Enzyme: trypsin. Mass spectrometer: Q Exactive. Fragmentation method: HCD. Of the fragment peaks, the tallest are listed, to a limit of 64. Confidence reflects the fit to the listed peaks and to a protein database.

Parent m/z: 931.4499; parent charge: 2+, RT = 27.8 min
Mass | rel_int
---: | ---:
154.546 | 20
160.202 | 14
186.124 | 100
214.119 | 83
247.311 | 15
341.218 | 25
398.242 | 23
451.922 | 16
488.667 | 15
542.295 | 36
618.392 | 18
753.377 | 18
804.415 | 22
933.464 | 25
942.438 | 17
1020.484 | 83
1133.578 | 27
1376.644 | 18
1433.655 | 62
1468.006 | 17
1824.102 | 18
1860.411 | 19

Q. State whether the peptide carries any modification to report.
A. No.

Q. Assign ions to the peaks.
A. 341.218 = y3 +PPK | 398.242 = y4 +G | 542.295 = y6 +GS | 804.415 = y8 +YV | 933.464 = y9 +E | 1020.484 = y10 +S | 1133.578 = y11 +L | 1376.644 = y13 +EN | 214.119 = b2 +NV | 186.124 = a2

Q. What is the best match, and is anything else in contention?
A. NVSQGENLSEYVGSGPPK
Chance of being right: 99%

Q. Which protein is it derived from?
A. Phosphatidylethanolamine-binding protein 1 (PEBP1, A0ABQ8TQP1), residues 108 to 125.

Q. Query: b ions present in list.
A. b2.

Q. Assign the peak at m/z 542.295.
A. The m/z 542.295 peak is y6, meaning the last 6 residues (GSGPPK), charge 1+.